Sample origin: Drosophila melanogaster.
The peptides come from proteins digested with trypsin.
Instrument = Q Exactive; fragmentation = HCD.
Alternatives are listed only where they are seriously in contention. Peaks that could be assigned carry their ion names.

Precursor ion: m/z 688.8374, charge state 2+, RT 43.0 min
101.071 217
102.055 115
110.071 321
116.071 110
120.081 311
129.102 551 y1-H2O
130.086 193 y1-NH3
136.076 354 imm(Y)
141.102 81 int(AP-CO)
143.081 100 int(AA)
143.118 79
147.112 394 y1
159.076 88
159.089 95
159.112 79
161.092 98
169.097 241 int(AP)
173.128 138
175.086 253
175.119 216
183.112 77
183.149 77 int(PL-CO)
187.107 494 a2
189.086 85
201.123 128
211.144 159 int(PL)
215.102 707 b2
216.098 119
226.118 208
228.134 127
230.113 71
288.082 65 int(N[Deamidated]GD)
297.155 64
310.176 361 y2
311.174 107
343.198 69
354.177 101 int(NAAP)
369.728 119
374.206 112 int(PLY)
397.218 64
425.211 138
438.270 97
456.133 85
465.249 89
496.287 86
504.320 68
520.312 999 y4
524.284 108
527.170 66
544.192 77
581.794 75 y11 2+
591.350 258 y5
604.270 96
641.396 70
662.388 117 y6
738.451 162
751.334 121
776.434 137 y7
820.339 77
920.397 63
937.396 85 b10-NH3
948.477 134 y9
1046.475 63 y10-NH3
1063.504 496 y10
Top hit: VDVN[Deamidated]GDNAAPLYK
Match confidence: very strong, 99%
Formula: C60H93N15O22
Theoretical neutral mass: 1375.6620 Da
Bonds covered: 9 of 12
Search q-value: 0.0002
Order not fixed by the main ion series: V1-D2, G5-D6, P10-L11